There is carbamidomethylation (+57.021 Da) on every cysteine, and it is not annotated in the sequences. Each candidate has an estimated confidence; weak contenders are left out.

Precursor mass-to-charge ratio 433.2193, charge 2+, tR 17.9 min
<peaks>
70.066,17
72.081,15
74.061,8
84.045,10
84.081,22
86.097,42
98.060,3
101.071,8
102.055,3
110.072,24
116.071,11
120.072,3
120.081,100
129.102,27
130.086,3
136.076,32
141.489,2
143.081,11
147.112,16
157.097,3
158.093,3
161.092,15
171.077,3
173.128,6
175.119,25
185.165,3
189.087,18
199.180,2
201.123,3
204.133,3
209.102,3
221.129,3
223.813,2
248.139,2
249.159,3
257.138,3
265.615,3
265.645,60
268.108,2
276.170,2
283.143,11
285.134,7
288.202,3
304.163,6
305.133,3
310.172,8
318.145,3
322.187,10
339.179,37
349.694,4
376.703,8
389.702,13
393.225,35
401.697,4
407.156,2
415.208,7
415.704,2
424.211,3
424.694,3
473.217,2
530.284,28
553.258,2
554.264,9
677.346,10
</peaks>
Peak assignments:
175.12 y1 +R
322.19 y2 +F
393.23 y3 +A
530.28 y4 +H
265.65 y4^2+
677.35 y5 +F
339.18 y5^2+
389.70 y6^2+ +T
189.09 b2 +ST
473.22 b4 +FH
158.09 y1-NH3
171.08 b2-H2O
318.15 b3-H2O
161.09 a2
424.21 prec-H2O^2+
209.10 int HA
257.14 int FH-CO
285.13 int FH
74.06 imm(T)
110.07 imm(H)
120.08 imm(F)
Shortlist:
1) STFHAFR (0.99)
Calculated monoisotopic mass: 864.4242 Da; Precursor error: -0.2 ppm; Bonds covered: 6 of 6; Source protein: Mitochondrial 2-oxoglutarate/malate carrier protein (PSYICH_LOCUS2028, A0A9P0CAR4); Protein positions: 51-57; Order not fixed by the main ion series: none

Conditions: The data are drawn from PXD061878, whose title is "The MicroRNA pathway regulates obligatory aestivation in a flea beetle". The sample comes from Psylliodes chrysocephalus. Sample details: material: whole body, adult females (pool of 4). The protease here was trypsin. The instrument was Q Exactive, and the fragmentation method was HCD.